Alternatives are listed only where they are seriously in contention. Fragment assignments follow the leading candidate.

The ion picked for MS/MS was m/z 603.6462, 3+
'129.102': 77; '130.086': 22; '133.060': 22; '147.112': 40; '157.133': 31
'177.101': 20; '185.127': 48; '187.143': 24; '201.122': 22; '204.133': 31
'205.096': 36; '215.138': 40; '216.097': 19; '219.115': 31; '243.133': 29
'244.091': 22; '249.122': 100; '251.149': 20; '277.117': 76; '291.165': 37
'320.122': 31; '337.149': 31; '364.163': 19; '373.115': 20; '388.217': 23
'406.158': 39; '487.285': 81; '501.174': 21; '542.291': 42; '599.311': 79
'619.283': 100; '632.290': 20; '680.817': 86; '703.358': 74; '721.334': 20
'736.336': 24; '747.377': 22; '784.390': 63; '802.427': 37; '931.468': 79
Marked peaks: 147.112 (y1) | 204.133 (y2) | 291.165 (y3) | 388.217 (y4) | 542.291 (y6) | 599.311 (y7) | 784.390 (y9) | 185.127 (b2) | 129.102 (y1-H2O) | 130.086 (y1-NH3) | 157.133 (a2)
Peptide: LALSQAQQNAGQGPGPSGK (prob. 90%)
Mods: none; Molecular formula: C75H125N25O27; Theoretical neutral mass: 1807.9177 Da; Precursor mass error: -0.5 ppm; Matched intensity: 30%; Bond coverage: 8 of 18; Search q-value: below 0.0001; Taxon: Sparus aurata; Measured neutral mass: 1807.917 Da
Probable co-eluting peptide: FGDQPC(+57.02)DQLKPSAC(+57.02)GK (3+), giving 205.096 (b2) | 320.122 (b3) | 364.163 (y3) | 619.283 (y6) | 747.377 (y7)

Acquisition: The material is from Sparus aurata. Recorded for this sample: material: skin mucus; treatment: hypoxia. The proteins were cleaved with trypsin. Measured on Q Exactive.